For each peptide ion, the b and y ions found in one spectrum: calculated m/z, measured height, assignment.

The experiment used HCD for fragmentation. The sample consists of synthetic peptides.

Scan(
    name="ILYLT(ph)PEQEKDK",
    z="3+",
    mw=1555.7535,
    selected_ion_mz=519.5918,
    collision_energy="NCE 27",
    mz=[147.113, 227.175, 262.140, 390.239, 437.219, 519.277, 527.726, 584.268, 647.336, 665.800, 722.342, 873.431, 1054.445],
    int=[13, 31, 5, 5, 13, 100, 9, 10, 8, 89, 39, 36, 5],
    ion=["y1", "b2", "y2", "b3", "y7²⁺", "y4", "y8²⁺", "y9²⁺", "y5", "y10²⁺", "y11²⁺", "y7", "y8"]
)

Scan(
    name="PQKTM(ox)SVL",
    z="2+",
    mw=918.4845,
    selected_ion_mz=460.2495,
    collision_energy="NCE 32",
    mz=[132.102, 226.119, 231.170, 301.652, 345.168, 354.214, 394.702, 455.261, 566.285, 602.297, 689.329, 694.380, 788.397, 822.439],
    int=[80, 100, 33, 13, 60, 47, 47, 27, 13, 33, 40, 47, 20, 40],
    ion=["y1", "b2", "y2", "b5²⁺", "b6²⁺", "b3", "b7²⁺", "b4", "y5", "b5", "b6", "y6", "b7", "y7"]
)

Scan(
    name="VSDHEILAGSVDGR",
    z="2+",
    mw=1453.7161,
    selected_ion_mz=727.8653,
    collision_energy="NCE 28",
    mz=[175.119, 232.140, 347.167, 439.194, 446.236, 533.268, 568.236, 577.302, 590.289, 634.815, 661.326, 678.331, 681.320, 774.410, 794.404, 865.441, 887.495, 922.463, 1009.495, 1016.537, 1153.596, 1223.590],
    int=[11, 62, 9, 26, 3, 9, 76, 45, 53, 19, 81, 30, 53, 100, 31, 15, 88, 5, 4, 55, 4, 16],
    ion=["y1", "y2", "y3", "b4", "y4", "y5", "b5", "y11²⁺", "y6", "y12²⁺", "y7", "y13²⁺", "b6", "y8", "b7", "b8", "y9", "b9", "b10", "y10", "y11", "b12"]
)

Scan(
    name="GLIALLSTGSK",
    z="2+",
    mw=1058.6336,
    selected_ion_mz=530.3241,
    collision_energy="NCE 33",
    mz=[147.113, 171.113, 234.145, 284.197, 291.166, 353.211, 355.234, 392.214, 445.271, 468.318, 479.246, 592.330, 705.414, 776.451, 889.535],
    int=[3, 16, 5, 30, 11, 2, 20, 17, 1, 5, 41, 52, 63, 100, 24],
    ion=["y1", "b2", "y2", "b3", "y3", "y7²⁺", "b4", "y4", "y9²⁺", "b5", "y5", "y6", "y7", "y8", "y9"]
)

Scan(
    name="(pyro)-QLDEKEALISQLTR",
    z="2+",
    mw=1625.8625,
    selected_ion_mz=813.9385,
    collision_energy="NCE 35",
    mz=[175.119, 225.123, 276.167, 340.150, 389.251, 469.193, 517.309, 579.846, 597.288, 604.341, 644.367, 701.880, 717.425, 726.330, 797.368, 830.509, 901.547, 910.452, 1023.536, 1030.589, 1158.684, 1287.727],
    int=[27, 17, 15, 31, 13, 7, 13, 19, 6, 84, 6, 2, 69, 31, 12, 57, 100, 6, 2, 94, 14, 2],
    ion=["y1", "b2", "y2", "b3", "y3", "b4", "y4", "y10²⁺", "b5", "y5", "y11²⁺", "y12²⁺", "y6", "b6", "b7", "y7", "y8", "b8", "b9", "y9", "y10", "y11"]
)

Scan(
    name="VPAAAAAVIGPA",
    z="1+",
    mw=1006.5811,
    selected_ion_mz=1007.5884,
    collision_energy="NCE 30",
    mz=[187.108, 197.128, 244.129, 268.166, 339.203, 357.213, 410.240, 481.277, 552.314, 651.382, 764.466, 821.488],
    int=[5, 2, 5, 2, 6, 2, 9, 24, 100, 44, 8, 3],
    ion=["y2", "b2", "y3", "b3", "b4", "y4", "b5", "b6", "b7", "b8", "b9", "b10"]
)

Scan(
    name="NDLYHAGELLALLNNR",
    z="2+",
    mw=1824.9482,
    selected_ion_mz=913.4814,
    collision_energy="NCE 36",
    mz=[175.119, 230.077, 289.162, 343.161, 403.205, 506.225, 516.289, 629.373, 643.283, 660.873, 700.410, 714.321, 771.342, 813.494, 900.385, 926.578, 1013.469, 1055.621, 1112.642, 1183.679, 1197.590, 1320.738, 1483.802],
    int=[13, 62, 5, 80, 11, 6, 13, 10, 14, 16, 26, 11, 2, 23, 6, 30, 5, 11, 87, 100, 2, 44, 12],
    ion=["y1", "b2", "y2", "b3", "y3", "b4", "y4", "y5", "b5", "y12²⁺", "y6", "b6", "b7", "y7", "b8", "y8", "b9", "y9", "y10", "y11", "b11", "y12", "y13"]
)

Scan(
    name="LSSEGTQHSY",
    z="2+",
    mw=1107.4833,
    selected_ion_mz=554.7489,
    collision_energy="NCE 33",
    mz=[182.081, 201.123, 269.113, 406.172, 534.231, 635.278, 692.300, 821.342, 908.374, 995.406],
    int=[14, 54, 16, 79, 17, 13, 97, 30, 100, 97],
    ion=["y1", "b2", "y2", "y3", "y4", "y5", "y6", "y7", "y8", "y9"]
)

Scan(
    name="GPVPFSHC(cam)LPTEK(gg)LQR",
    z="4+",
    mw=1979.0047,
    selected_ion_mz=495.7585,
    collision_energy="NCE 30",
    mz=[155.081, 175.119, 254.150, 303.178, 329.703, 416.262, 493.275, 549.817, 576.295, 597.292, 609.317, 629.832, 658.399, 698.362, 741.878, 815.412, 863.938, 888.490, 985.543, 995.477, 1258.657],
    int=[100, 15, 21, 23, 7, 31, 45, 4, 75, 2, 10, 6, 20, 6, 14, 14, 10, 11, 36, 3, 2],
    ion=["b2", "y1", "b3", "y2", "y4²⁺", "y3", "y7²⁺", "y8²⁺", "y13³⁺", "b11²⁺", "y14³⁺", "y9²⁺", "y4", "y10²⁺", "y11²⁺", "y12²⁺", "y13²⁺", "y6", "y7", "b9", "y9"]
)

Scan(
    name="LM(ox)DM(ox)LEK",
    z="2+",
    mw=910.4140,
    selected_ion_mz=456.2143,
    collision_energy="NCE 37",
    mz=[147.113, 261.127, 276.155, 376.154, 389.239, 523.189, 536.275, 651.302, 798.337],
    int=[100, 39, 63, 67, 61, 33, 47, 75, 53],
    ion=["y1", "b2", "y2", "b3", "y3", "b4", "y4", "y5", "y6"]
)

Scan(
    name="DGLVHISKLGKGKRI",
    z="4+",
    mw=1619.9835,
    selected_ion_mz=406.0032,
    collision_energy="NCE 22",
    mz=[173.056, 286.140, 329.554, 329.722, 367.249, 386.264, 412.935, 445.958, 450.311, 473.319, 483.652, 493.827, 497.304, 502.659, 522.267, 550.369, 618.899],
    int=[7, 5, 1, 2, 2, 8, 35, 100, 2, 2, 46, 7, 1, 47, 1, 13, 5],
    ion=["b2", "b3", "y9³⁺", "y6²⁺", "y10³⁺", "y7²⁺", "y11³⁺", "y12³⁺", "y8²⁺", "y4", "y13³⁺", "y9²⁺", "b14³⁺", "y14³⁺", "b5", "y10²⁺", "y11²⁺"]
)

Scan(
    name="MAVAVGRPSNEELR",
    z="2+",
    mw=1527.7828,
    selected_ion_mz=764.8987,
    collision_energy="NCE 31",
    mz=[175.119, 203.085, 288.203, 302.153, 373.190, 685.381, 747.363, 844.416, 1241.594],
    int=[50, 33, 100, 17, 33, 17, 17, 50, 67],
    ion=["y1", "b2", "y2", "b3", "b4", "b7", "y6", "y7", "b12"]
)

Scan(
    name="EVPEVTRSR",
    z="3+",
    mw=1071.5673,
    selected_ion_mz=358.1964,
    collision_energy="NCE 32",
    mz=[175.119, 229.118, 260.154, 262.151, 309.688, 326.171, 374.209, 418.252, 422.735, 519.300, 618.368, 747.411],
    int=[18, 3, 4, 5, 31, 2, 63, 1, 100, 4, 4, 5],
    ion=["y1", "b2", "y4²⁺", "y2", "y5²⁺", "b3", "y6²⁺", "y3", "y7²⁺", "y4", "y5", "y6"]
)

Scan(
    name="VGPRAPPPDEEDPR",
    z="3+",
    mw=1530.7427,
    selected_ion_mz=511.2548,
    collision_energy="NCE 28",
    mz=[157.097, 175.119, 241.148, 272.172, 289.674, 338.200, 386.727, 387.199, 410.251, 444.240, 477.712, 481.288, 508.762, 516.241, 526.238, 573.283, 578.341, 630.796, 645.284, 675.394, 688.334, 716.844, 760.311, 857.364, 887.473, 954.416, 1016.516],
    int=[2, 3, 1, 100, 54, 30, 3, 1, 2, 8, 2, 16, 7, 5, 2, 2, 11, 9, 10, 4, 4, 6, 15, 34, 5, 4, 1],
    ion=["b2", "y1", "b5²⁺", "y2", "b6²⁺", "b7²⁺", "b8²⁺", "y3", "b4", "b9²⁺", "y8²⁺", "b5", "b10²⁺", "y4", "y9²⁺", "b11²⁺", "b6", "b12²⁺", "y5", "b7", "y12²⁺", "y13²⁺", "y6", "y7", "b9", "y8", "b10"]
)